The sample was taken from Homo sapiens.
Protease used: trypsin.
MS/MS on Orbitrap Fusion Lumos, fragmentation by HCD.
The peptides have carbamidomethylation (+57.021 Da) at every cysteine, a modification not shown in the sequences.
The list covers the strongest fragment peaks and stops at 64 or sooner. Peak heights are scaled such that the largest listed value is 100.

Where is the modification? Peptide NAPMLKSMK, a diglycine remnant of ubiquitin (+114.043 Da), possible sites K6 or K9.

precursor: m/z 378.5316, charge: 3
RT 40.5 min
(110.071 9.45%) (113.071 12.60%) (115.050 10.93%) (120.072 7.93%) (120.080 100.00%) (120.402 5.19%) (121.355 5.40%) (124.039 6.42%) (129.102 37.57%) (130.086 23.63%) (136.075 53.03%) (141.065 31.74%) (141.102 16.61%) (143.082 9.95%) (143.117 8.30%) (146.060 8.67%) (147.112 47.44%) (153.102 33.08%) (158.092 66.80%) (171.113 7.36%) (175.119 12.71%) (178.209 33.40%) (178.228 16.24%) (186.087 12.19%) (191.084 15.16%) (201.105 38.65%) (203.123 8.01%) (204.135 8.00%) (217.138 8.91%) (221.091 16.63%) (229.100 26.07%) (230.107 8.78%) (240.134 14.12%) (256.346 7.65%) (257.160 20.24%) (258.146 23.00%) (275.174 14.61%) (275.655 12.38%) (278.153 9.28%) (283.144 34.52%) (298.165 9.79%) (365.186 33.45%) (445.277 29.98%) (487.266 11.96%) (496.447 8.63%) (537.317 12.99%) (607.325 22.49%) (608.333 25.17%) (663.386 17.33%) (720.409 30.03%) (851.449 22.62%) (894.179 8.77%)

Placement on K6 fits y1 at 147.112, y2 at 278.153 and y3 at 365.186; placement on K9 does not. The modification sits at K6, so the peptide is NAPMLK(gg)SMK.

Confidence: high, 99%
Fragment annotation: 129.102 = y1-H2O | 130.086 = y1-NH3 | 147.112 = y1 | 158.092 = a2 | 186.087 = b2 | 278.153 = y2 | 283.144 = b3 | 365.186 = y3 | 607.325 = y4 | 720.409 = y5 | 851.449 = y6